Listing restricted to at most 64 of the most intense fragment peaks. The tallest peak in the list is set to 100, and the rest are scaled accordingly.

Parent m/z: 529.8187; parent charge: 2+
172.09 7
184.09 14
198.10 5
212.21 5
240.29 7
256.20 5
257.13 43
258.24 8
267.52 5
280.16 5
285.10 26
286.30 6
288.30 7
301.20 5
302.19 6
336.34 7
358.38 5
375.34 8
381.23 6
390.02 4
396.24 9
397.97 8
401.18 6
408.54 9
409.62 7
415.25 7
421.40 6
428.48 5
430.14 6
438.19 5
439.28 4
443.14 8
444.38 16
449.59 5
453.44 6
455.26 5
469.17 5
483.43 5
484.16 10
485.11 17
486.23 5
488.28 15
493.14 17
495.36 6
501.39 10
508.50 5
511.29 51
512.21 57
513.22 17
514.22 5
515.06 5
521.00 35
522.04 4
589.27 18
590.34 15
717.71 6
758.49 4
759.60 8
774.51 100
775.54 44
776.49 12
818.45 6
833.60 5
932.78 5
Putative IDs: {"(cam)-NIGKTLVTR": "likely"}
Ion assignments:
- b1, 172.09
- a2, 257.13
- b2, 285.10
- y3, 375.34
- y8++, 444.38
- y4, 488.28
- parent-H2O++, 521.00
- y5, 589.27
- y7, 774.51
- y7 M+1, 775.54

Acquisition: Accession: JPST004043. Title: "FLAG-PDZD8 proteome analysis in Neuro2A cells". Sample origin: Mus musculus. Experimental condition: strain: Neuro2A; material: anti-FLAG immunoprecipitate from whole cell extract; extract: anti-FLAG affinity purification, SDS-PAGE. The proteins had been digested by trypsin. The mass spectrometer was LTQ Orbitrap. MS2 resolution: low (0.5 m/z tolerance).